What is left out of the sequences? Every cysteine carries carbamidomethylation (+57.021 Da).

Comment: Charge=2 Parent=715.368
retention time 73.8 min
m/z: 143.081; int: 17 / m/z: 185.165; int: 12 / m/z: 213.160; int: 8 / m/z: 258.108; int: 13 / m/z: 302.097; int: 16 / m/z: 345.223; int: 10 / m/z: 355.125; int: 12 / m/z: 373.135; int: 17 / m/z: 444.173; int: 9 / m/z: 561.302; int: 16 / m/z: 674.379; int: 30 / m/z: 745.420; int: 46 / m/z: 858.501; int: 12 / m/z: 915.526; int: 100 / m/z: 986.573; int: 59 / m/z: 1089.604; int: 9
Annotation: 345.223 (y(3)); 561.302 (y(5)); 674.379 (y(6)); 745.420 (y(7)); 858.501 (y(8)); 915.526 (y(9)); 986.573 (y(10)); 143.081 (b(2)); 258.108 (b(3)); 373.135 (b(4)); 444.173 (b(5)); 355.125 (b(4)-H2O); 302.097 (internal ADD)
Hits:
  AADDAAGLAISEGLR: 99%
Formula: C59H100N18O23
Calculated mass: 1428.7209 Da
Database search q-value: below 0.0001
Neutral mass: 1428.721 Da

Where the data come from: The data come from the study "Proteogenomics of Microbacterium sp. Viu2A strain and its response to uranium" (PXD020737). This sample is of Microbacterium sp. origin. Digest: trypsin. Instrument = Q Exactive HF.